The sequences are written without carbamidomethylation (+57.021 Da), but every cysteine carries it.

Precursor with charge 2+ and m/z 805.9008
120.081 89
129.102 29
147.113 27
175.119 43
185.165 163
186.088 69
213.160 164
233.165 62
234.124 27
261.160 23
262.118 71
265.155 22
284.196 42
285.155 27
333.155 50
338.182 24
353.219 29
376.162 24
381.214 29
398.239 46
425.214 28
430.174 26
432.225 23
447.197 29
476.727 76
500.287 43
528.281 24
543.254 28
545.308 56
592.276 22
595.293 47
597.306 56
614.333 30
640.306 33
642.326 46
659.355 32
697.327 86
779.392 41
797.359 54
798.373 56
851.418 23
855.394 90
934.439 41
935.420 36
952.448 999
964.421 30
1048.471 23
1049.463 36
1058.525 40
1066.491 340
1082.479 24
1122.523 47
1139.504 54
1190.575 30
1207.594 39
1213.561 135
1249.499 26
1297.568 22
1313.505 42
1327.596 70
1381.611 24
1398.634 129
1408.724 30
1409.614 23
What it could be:
#1 LVANFNPGTGSQSYR: very strong
Calculated mass: 1609.7849 Da; Bond coverage: 13 of 14; Source protein: DUF885 domain-containing protein (AWC38_SpisGene3391, A0A2B4SPK7); Position in protein: 524-538; Organism: Stylophora pistillata
Interpreted peaks: 120.081: imm F; 175.119: y1; 185.165: a2; 186.088: internal AN; 213.160: b2; 234.124: internal NF-CO; 262.118: internal NF; 284.196: b3; 285.155: internal VAN; 333.155: internal ANF; 338.182: y2; 376.162: internal NFN; 381.214: b4-NH3; 398.239: b4; 425.214: y3; 432.225: internal VANF; 447.197: internal ANFN; 476.727: y9++; 528.281: b5-NH3; 545.308: b5; 640.306: y5; 642.326: b6-NH3; 659.355: b6; 697.327: y6; 798.373: y7; 855.394: y8; 934.439: y9-H2O; 935.420: y9-NH3; 952.448: y9; 1048.471: y10-H2O; 1049.463: y10-NH3; 1058.525: b11; 1066.491: y10; 1213.561: y11; 1327.596: y12; 1381.611: y13-NH3; 1398.634: y13

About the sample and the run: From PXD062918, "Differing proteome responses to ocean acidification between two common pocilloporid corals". Sample from Stylophora pistillata. Sample details: material: whole body tissue; treatment: seawater pCO2 ~940 ppm; time: 62 days; medium: seawater at 28 C; method: Q Exactive HF, label-free. Cleavage enzyme: trypsin. Dissociation method: HCD.